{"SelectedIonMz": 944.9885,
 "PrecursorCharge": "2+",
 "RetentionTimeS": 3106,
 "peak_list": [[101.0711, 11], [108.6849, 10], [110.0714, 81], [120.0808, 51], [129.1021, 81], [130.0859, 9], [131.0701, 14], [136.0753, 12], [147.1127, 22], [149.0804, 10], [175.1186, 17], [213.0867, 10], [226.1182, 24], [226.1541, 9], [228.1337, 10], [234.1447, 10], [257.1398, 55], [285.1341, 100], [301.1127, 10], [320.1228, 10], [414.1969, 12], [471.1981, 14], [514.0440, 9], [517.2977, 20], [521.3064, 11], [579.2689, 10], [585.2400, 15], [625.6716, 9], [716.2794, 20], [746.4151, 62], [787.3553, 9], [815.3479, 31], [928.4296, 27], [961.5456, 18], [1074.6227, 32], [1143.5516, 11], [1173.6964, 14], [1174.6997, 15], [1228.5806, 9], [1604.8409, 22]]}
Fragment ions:
147.11,y1
521.31,y4
746.42,y6
961.55,y8
1074.62,y9
1173.70,y10
1604.84,y14
285.13,b2
471.20,b4
585.24,b5
716.28,b6
815.35,b7
928.43,b8
1143.55,b10
129.10,y1-H2O
130.09,y1-NH3
257.14,a2
787.36,a7
226.12,int PQ
226.15,int KP
228.13,int NL
301.11,int GEN
101.07,imm. Q
110.07,imm. H
120.08,imm. F
1174.70,y10 M+1
Peptide candidates:
* HFGENMVISKPQNLFK [near certain, 99%]
Modified residues: none; Chemical formula: C86H133N23O23S; Calculated mass: 1887.9665 Da; Backbone bonds with an ion: 9 of 15; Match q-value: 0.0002; Protein match: Myb-binding protein 1A (Mybbp1a, Q7TPV4); Location: 330-345; Organism: Mus musculus; Precursor neutral mass: 1887.962 Da; Residues the ladder does not order: H1-F2, G3-E4, S9-K10, P11-Q12, N13-F15

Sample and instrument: Source organism: Mus musculus. Experimental condition: strain: Fh1-/- clone 1 cell line; material: cells; genotype: Fh1 knockout; time: 48 hours culture; extract: RIME immunoprecipitation, on-bead tryptic digest. The peptides result from digestion with trypsin. How were the spectra acquired? On Q Exactive HF, using HCD.